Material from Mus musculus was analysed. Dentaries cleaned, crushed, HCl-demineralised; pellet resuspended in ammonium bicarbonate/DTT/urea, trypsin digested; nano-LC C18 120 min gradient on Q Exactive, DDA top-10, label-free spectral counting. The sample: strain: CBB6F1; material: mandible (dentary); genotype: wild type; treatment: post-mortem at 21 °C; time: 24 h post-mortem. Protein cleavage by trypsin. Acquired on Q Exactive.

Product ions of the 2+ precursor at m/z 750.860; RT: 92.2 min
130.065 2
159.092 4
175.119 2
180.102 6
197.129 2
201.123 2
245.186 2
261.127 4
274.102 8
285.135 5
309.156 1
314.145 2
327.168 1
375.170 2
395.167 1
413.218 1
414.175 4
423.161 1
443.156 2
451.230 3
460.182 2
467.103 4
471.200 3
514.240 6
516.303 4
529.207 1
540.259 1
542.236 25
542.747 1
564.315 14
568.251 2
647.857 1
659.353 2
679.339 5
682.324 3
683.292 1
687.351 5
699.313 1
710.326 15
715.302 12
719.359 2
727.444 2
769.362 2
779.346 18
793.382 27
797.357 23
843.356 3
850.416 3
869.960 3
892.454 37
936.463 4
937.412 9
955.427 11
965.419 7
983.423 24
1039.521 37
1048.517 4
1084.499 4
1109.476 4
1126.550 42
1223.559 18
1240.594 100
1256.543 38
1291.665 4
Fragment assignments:
y1: 175.119
b2-64: 197.129
b2: 261.127
b3: 375.170
y3: 451.230
y4: 564.315
y5: 679.339
y6: 793.382
y7: 892.454
b8: 937.412
y8: 1039.521
y9: 1126.550
y10-17: 1223.559
y10: 1240.594
Assignment: IM(+15.99)NSFVNDIFER - 0.99
Modified residues: oxidation on M2
Molecular formula: C66H101N17O21S
Theoretical neutral mass: 1499.7079 Da
Matched intensity: 51%
Bonds covered: 9 of 11
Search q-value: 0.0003